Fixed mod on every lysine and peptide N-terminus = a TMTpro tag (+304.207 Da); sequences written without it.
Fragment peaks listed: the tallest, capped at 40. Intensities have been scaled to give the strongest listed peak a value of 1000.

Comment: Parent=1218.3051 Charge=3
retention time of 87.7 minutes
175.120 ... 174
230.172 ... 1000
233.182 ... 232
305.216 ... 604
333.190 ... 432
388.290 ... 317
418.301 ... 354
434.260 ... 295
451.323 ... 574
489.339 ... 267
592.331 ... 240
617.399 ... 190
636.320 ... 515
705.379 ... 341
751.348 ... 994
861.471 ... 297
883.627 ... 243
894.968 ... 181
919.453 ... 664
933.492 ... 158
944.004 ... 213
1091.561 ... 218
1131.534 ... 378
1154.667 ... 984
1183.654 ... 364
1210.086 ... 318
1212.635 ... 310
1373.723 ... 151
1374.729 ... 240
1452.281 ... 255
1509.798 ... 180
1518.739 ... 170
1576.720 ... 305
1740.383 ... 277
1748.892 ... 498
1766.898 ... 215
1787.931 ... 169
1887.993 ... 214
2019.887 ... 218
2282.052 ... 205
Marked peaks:
305.216 tag ion
434.260 b1
451.323 y1
592.331 b5^2+
636.320 b3
705.379 b7^2+
751.348 b4
883.627 y2
933.492 b11^2+
944.004 y11^2+
1183.654 b5
1212.635 parent-NH3^3+
1748.892 b10-H2O
1766.898 b10
1787.931 y10
Best match: ESDDKPEIEDVGSDEEEEEKK, 90%
Formula: C130[13C]28H254N28[15N]8O60
Theoretical neutral mass: 3651.8633 Da
Explained intensity: 41%
Protein match: Heat shock protein HSP 90-alpha (Hsp90aa1, P07901)
Position in protein: 251-271
Neutral mass: 3651.893 Da
Residues whose order the peaks leave open: S2-D3, P6-E7, I8-D10, G12-E19

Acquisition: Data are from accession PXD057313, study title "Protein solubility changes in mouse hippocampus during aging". Source species: Mus musculus. Experimental condition: run type: fraction series; material: hippocampus; fraction: 10. Protease used: trypsin. MS2 spectra: HCD, acquired on Orbitrap Exploris 480.